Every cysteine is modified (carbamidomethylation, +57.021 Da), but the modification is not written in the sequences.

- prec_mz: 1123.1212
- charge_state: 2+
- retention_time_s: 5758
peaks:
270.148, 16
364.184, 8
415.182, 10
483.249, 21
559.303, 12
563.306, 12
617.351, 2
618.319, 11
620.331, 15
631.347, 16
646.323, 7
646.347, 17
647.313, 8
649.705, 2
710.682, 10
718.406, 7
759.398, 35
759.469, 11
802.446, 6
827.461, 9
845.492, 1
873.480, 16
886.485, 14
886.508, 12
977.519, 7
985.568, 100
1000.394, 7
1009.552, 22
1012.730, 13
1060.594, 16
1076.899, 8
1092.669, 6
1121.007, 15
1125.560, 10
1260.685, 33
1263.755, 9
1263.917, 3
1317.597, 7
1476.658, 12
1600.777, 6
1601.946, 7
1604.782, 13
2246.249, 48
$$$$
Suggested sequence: AGVPASYLLIPAASYVLPEVSK
Match confidence: 0.90
Lower-ranked matches: none found
Modified residues: none | Error: -5.7 ppm | Share of listed intensity explained: 43% | Cleavages seen: 6 of 21 | From protein: Translation initiation factor eIF2B subunit delta (EIF2B4, Q3T058) | Order not shown by the fragments: A1-V3, P4-S6, P11-L17, P18-K22
Peak annotations: 985.568 = b10+; 759.398 = b8+; 1260.685 = y12+; 1009.552 = y19++; 483.249 = b6+; 873.480 = y16-NH3++; 559.303 = y5+; 618.319 = a7+; 364.184 = int. SYL; 646.323 = b7+

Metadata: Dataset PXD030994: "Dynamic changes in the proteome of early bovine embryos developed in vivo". The sample material stems from Bos taurus. Enzyme: trypsin. The instrument used was timsTOF Pro.